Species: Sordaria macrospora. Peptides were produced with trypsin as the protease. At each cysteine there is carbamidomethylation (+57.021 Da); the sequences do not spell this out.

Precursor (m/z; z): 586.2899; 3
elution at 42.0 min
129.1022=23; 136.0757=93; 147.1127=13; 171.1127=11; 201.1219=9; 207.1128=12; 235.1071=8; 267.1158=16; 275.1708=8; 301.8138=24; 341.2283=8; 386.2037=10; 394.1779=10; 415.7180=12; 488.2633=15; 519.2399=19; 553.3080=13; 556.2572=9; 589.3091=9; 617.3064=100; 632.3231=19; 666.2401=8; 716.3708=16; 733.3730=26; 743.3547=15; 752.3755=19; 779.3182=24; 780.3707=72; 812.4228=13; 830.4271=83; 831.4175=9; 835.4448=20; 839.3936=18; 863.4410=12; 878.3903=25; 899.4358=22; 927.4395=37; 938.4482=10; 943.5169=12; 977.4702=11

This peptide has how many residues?
14 residues.

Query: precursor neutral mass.
M = (m/z − 1.00728) × 3 = 1755.848 Da.

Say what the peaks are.
147.1127 y1; 275.1708 y2; 519.2399 y4; 632.3231 y5; 733.3730 y6; 830.4271 y7; 415.7180 y7++; 341.2283 b3; 488.2633 b4; 617.3064 b5; 780.3707 b6; 927.4395 b7; 129.1022 y1-H2O; 386.2037 y3-H2O; 812.4228 y7-H2O; 553.3080 b5-CH4SO; 716.3708 b6-CH4SO; 863.4410 b7-CH4SO; 589.3091 a5; 752.3755 a6; 556.2572 int. PTIDE; 136.0757 immonium Y

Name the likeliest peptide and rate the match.
RIAM[+15.9949]EYFPTIDEQK
Probability: 0.99
Probably mixed in: M[+15.9949]FVLDECDK, 2+, precursor 586.75. Ions: 394.1779 b3; 666.2401 y5; 779.3182 y6; 878.3903 y7